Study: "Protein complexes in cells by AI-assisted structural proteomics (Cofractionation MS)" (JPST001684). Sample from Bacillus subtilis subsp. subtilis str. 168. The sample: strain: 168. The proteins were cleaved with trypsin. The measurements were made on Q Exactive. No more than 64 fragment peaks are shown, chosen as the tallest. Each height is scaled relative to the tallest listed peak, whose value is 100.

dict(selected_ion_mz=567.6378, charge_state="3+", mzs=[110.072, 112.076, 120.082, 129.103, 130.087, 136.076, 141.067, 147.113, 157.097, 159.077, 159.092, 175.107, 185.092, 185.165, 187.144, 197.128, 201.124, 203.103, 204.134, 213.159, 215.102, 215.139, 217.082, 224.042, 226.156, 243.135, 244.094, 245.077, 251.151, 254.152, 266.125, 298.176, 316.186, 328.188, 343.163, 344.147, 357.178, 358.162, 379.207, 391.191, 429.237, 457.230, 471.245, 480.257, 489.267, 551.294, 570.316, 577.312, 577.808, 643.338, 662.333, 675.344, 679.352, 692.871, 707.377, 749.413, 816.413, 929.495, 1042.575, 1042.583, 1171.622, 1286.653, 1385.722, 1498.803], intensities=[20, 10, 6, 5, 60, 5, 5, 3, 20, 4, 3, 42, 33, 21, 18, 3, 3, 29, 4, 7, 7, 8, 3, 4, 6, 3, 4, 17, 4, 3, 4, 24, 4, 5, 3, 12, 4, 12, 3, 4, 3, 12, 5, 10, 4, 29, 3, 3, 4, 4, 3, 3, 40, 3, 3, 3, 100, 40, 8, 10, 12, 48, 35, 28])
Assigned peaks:
110.072  imm(H)
120.082  imm(F)
141.067  internal-GT-H2O
159.077  internal-GT
175.107  a2
185.092  b2-H2O
185.165  internal-LV-CO
187.144  internal-TL-CO
197.128  internal-TL-H2O
203.103  b2
213.159  internal-LV
215.102  internal-VD
215.139  internal-TL
217.082  internal-DQ(deam)-CO
243.135  internal-Q(deam)L
245.077  internal-DQ(deam)
251.151  internal-LH
266.125  internal-HQ
298.176  b3-H2O
316.186  b3
328.188  internal-LVD
344.147  internal-VDQ(deam)
358.162  internal-DQ(deam)L
379.207  internal-LHQ
429.237  internal-TLVD
457.230  internal-LVDQ(deam)
471.245  internal-DQ(deam)LL
480.257  y4
551.294  y5
577.312  y10-H2O^2
577.808  y10-NH3^2
679.352  y6
816.413  y7
929.495  y8
1042.583  y9
1171.622  y10
1286.653  y11
1385.722  y12
1498.803  y13
Candidates, best first: {"TTLVDQ(deam)LLHQAGTFR": "probable, 90%", "TTLVDQLLHQAGTFR as its M+1 isotope": "outside chance, 10%"}
A deamidated peptide is hard to tell from a heavier isotope of the unmodified one.
Modifications: deamidation on Q6 | Theoretical neutral mass: 1699.8893 Da | Matched intensity: 79% | Taxon: Bacillus subtilis | Stretches of unproven order: G12-R15